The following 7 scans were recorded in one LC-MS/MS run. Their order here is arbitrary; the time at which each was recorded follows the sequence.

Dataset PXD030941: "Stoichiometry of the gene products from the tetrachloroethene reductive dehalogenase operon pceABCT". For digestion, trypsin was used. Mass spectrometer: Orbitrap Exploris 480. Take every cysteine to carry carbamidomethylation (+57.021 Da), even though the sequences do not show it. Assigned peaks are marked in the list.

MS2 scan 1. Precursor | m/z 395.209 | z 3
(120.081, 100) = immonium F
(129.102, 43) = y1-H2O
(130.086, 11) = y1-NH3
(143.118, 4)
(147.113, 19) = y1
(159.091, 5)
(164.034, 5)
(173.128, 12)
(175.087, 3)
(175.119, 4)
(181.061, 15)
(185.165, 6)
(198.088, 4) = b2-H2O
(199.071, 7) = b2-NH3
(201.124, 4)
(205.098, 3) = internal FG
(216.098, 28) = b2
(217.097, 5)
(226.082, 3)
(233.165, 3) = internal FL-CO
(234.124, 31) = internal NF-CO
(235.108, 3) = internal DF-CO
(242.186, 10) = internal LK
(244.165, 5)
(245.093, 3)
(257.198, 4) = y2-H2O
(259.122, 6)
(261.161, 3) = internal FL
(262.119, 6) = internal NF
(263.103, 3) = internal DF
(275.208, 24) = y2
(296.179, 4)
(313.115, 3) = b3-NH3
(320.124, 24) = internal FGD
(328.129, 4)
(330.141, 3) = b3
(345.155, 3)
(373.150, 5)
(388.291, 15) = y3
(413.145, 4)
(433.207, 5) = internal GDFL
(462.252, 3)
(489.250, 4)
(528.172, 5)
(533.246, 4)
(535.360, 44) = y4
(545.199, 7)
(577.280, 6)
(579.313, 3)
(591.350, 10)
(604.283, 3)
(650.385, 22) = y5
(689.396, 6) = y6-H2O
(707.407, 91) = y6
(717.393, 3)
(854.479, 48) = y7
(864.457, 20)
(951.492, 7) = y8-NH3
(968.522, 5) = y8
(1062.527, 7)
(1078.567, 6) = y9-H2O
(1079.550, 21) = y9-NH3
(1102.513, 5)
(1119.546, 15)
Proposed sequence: SQNFGDFLKK, confident
Recorded at 53.4 min

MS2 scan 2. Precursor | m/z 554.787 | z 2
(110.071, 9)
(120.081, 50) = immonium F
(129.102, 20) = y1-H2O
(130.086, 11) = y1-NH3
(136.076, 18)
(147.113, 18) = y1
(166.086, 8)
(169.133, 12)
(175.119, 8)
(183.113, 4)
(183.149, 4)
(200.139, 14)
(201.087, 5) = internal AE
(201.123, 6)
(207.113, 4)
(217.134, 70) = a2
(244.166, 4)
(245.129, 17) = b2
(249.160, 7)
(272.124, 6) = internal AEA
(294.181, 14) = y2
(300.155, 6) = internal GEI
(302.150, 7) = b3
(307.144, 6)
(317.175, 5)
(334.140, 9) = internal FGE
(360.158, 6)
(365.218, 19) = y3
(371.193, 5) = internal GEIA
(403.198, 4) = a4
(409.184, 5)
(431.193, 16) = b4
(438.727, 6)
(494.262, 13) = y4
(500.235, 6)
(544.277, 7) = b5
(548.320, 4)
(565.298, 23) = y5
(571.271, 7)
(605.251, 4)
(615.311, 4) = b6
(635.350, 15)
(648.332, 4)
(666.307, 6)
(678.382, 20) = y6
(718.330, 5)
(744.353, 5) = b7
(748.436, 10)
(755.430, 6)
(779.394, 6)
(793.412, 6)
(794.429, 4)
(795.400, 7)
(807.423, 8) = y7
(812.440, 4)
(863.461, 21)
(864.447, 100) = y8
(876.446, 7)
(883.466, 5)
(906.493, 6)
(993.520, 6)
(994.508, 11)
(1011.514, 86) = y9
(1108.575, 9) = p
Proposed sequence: PFGEIAEAFK, confident
Recorded at 61.7 min

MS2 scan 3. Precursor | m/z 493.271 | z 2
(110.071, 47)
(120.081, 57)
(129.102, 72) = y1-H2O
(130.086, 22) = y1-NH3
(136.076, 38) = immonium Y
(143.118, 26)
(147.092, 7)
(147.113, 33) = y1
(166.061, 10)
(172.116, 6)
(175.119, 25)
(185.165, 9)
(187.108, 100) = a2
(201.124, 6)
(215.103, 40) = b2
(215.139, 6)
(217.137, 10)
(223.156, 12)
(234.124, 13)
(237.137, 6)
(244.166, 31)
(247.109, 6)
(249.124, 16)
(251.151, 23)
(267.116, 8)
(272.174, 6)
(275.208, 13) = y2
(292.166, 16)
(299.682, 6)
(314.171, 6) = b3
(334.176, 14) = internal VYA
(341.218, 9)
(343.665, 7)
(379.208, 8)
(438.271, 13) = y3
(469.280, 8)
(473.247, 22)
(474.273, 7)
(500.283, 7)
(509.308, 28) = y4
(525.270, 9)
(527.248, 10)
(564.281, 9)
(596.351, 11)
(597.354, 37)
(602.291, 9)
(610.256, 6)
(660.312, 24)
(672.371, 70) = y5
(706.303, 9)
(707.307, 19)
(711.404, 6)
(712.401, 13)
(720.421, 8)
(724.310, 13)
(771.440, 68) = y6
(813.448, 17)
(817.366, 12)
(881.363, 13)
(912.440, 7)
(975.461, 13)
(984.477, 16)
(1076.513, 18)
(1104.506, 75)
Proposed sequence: DVVYAYKK, confident
Recorded at 47.8 min

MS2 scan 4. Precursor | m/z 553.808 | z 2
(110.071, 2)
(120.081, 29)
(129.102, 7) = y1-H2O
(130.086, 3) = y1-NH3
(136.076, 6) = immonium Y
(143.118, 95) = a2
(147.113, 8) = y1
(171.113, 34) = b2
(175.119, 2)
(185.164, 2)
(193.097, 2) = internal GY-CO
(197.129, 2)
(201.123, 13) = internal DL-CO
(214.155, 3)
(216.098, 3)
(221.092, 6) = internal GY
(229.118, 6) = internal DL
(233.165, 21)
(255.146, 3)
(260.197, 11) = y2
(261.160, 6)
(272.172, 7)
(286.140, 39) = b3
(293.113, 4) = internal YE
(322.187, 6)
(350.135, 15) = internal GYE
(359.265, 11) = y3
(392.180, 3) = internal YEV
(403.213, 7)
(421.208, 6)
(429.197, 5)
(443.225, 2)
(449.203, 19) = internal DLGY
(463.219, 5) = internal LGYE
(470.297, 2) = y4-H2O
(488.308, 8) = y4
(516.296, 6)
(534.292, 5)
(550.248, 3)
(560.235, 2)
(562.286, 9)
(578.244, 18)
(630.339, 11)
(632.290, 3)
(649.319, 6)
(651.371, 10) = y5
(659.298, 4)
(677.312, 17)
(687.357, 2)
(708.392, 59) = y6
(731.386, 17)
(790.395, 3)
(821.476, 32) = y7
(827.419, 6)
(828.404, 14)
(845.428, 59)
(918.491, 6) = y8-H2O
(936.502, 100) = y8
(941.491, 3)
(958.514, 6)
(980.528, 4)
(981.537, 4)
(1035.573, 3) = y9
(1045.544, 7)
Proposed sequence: AVDLGYEVIK, confident
Recorded at 58.0 min

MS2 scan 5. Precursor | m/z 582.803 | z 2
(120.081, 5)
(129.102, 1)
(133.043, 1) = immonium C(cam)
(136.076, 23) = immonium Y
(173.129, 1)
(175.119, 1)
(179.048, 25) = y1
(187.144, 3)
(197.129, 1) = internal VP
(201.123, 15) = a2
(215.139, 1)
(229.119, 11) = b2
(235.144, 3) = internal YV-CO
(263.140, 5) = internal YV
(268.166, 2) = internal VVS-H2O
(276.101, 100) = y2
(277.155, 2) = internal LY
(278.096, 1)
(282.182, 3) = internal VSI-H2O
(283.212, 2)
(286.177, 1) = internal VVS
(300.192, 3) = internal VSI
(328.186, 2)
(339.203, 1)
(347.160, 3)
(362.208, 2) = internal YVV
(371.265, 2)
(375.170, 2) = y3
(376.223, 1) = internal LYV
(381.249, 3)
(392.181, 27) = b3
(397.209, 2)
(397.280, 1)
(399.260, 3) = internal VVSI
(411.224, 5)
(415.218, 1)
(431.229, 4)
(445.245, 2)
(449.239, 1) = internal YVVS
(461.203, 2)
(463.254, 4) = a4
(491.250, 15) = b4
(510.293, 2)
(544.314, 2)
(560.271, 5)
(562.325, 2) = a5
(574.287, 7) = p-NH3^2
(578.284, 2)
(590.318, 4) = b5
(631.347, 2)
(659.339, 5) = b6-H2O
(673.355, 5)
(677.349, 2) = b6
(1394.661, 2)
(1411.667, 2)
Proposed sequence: DLYVVSIVPC, confident
Recorded at 73.7 min

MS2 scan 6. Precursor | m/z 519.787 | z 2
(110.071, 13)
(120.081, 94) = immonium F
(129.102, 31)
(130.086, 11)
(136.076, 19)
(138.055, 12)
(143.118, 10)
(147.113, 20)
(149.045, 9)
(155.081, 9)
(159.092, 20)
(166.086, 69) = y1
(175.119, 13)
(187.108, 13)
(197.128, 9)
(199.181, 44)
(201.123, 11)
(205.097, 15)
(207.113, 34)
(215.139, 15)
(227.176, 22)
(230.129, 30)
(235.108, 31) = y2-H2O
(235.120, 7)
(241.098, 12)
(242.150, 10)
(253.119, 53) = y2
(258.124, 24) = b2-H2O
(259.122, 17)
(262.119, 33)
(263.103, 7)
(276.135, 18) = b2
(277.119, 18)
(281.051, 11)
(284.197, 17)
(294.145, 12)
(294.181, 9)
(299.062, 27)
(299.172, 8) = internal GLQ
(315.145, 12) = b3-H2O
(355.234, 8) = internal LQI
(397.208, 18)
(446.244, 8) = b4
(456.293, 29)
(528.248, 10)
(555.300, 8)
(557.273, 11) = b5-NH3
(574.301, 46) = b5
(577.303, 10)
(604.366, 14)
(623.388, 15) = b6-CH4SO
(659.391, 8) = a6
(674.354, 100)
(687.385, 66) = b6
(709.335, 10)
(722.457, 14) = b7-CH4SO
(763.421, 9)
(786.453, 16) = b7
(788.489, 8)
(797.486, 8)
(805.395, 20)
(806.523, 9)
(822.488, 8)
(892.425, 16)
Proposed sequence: KM(ox)GLQIVSF, confident
Recorded at 62.0 min

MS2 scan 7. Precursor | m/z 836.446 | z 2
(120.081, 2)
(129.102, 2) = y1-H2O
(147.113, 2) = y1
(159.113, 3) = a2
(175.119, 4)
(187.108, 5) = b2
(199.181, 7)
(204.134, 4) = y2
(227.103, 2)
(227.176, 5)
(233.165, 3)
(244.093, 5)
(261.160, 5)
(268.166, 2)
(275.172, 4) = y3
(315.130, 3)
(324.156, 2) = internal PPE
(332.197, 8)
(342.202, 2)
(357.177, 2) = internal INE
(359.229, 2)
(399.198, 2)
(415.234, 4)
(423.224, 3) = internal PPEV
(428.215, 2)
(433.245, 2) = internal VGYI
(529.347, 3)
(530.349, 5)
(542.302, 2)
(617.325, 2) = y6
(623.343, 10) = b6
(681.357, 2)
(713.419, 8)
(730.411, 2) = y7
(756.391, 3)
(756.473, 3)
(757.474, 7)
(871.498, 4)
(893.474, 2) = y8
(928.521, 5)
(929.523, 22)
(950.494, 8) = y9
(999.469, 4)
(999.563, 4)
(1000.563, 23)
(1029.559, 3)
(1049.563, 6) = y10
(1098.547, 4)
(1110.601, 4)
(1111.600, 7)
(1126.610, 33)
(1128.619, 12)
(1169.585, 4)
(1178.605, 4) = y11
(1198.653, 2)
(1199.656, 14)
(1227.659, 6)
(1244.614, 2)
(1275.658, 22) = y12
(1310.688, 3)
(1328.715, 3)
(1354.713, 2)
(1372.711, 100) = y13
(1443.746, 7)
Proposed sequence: SVIPPEVGYINEVAGK, probable
Recorded at 65.1 min